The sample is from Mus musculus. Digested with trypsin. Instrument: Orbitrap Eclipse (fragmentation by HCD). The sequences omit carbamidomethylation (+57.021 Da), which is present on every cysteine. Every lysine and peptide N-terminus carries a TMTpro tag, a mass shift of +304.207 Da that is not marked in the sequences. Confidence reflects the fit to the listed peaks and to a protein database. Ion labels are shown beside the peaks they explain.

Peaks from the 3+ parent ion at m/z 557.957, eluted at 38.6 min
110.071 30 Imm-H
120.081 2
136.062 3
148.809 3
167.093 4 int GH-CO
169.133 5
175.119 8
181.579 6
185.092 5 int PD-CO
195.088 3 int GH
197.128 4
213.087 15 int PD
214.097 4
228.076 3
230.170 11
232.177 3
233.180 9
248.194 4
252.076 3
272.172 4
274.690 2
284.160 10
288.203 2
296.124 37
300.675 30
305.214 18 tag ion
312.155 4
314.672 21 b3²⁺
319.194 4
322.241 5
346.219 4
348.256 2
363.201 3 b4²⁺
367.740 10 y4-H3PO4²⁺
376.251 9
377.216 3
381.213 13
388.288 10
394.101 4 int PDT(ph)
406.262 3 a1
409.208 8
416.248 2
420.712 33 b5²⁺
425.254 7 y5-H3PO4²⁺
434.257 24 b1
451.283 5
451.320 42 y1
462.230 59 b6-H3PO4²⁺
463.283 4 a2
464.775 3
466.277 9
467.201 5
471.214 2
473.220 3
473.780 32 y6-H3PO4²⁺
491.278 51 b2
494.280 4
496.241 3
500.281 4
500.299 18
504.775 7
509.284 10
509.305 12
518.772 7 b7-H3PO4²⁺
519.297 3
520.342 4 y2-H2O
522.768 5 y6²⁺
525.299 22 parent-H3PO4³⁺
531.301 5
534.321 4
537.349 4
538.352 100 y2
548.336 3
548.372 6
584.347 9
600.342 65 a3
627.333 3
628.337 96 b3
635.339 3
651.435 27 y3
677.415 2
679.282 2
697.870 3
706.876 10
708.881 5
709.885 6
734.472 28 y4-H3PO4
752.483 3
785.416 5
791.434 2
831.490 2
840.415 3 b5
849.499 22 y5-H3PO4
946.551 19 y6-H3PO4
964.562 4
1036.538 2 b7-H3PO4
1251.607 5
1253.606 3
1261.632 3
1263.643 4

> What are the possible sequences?
EGHPDT(ph)LSK [99%]

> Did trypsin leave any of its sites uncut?
No, none.

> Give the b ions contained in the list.
b1, b2, b3, b4 and b5.

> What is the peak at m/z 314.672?
The ion b3²⁺ gives the peak at m/z 314.672; it corresponds to the first 3 residues (EGH), charge 2+.

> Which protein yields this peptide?
Protein S100-A9 (S100a9, P31725), residues 27 to 35.